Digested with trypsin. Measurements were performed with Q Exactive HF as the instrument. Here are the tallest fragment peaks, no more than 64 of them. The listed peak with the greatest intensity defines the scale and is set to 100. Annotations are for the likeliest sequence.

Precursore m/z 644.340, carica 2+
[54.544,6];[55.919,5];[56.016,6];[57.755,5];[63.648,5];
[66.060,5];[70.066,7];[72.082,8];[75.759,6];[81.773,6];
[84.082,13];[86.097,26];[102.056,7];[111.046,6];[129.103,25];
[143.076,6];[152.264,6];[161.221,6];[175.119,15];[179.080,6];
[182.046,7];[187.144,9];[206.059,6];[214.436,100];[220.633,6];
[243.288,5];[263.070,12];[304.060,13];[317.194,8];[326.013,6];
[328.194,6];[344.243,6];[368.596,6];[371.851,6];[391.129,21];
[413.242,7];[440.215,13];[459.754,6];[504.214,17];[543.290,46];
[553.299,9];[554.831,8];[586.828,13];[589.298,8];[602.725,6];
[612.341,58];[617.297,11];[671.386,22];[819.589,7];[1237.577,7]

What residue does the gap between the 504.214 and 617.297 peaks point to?
The residue mass of leucine or isoleucine (L/I) is 113.084, which matches the gap of 113.083.

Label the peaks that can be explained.
y1 175.119, y3 317.194, y5 543.290, y6 671.386, y11++ 586.828, b2 263.070, b4 391.129, b5 504.214, b6 617.297, y11-CH4SO++ 554.831, b5-CH4SO 440.215, b6-CH4SO 553.299, a6 589.298, parent-CH4SO++ 612.341, imm P 70.066, imm K-NH3 84.082, imm L/I 86.097, imm E 102.056

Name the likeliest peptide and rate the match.
1) DM[Oxidation]AGLLKPEAAR, probability 0.99

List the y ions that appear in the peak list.
y1, y3, y5, y6 and y11.